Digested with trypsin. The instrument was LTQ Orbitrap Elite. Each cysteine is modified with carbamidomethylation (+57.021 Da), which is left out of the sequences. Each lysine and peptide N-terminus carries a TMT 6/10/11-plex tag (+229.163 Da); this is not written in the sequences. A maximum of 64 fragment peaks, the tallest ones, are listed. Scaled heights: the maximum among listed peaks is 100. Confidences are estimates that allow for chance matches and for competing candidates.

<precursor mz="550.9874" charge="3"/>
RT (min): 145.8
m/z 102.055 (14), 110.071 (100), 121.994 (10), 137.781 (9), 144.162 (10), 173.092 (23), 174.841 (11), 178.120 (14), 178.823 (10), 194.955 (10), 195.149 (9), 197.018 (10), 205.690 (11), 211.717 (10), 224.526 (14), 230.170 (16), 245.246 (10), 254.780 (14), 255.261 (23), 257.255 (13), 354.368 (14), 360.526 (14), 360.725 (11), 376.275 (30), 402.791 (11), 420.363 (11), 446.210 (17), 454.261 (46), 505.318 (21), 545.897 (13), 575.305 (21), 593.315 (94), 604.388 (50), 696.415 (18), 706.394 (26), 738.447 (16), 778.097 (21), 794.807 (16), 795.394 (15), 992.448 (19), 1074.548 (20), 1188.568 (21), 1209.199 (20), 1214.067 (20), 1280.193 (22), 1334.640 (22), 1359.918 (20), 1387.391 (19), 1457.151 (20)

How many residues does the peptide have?
A total of 10 residues.

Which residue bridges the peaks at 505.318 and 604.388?
Spacing 99.070 -> valine (V), residue mass 99.068.

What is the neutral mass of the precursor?
Mass (neutral) 1649.940 Da, computed as (m/z − 1.00728) × 3.

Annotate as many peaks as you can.
376.275,y1
505.318,y2
604.388,y3
593.315,b3
706.394,b4
575.305,b3-H2O
102.055,imm E
230.170,whole tag

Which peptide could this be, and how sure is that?
1. DFTLQNVVEK | almost certain, 98%

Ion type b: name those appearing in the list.
b3 and b4.

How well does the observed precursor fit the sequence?
Calculated m/z 550.9871 implies an error of +0.6 ppm.